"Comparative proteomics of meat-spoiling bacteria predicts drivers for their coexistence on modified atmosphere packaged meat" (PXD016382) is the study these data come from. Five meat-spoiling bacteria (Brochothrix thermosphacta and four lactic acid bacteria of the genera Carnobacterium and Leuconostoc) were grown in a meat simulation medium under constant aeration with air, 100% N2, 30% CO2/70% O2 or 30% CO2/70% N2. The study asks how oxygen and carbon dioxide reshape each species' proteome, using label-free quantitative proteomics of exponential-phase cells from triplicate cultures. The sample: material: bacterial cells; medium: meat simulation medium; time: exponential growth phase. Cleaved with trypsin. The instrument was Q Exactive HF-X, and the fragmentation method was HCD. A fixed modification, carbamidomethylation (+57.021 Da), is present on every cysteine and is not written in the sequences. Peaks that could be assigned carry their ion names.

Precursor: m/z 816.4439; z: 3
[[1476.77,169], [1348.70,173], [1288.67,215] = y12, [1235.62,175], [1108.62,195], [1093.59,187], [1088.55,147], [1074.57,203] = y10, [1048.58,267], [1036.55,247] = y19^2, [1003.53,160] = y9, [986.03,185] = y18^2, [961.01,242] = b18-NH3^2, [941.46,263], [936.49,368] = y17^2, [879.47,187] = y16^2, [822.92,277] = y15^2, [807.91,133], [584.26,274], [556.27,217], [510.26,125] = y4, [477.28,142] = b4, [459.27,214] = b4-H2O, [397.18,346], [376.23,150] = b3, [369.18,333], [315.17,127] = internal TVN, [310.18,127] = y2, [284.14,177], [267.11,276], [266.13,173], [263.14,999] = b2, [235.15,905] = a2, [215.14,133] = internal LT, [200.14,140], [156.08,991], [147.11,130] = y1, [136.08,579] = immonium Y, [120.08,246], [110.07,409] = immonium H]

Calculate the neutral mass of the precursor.
2446.310 Da, i.e. (m/z − 1.00728) × 3.

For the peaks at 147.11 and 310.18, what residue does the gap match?
Between the peaks lies a gap of 163.07, matching tyrosine (Y), for which the residue mass is 163.06.

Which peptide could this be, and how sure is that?
- VYLTVNIENIDVAHAITAEAYK (confidence 0.99)

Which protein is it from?
Aminopeptidase (ampS, A0A2X0QC18, Brochothrix thermosphacta), residues 28 to 49 (not unique: other genes encoding it, 1).

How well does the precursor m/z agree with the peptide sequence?
The calculated m/z is 816.4321, so the error is +14.5 ppm.

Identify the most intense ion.
The peak at m/z 263.14 belongs to b2, i.e. the first 2 residues (VY), charge 1+.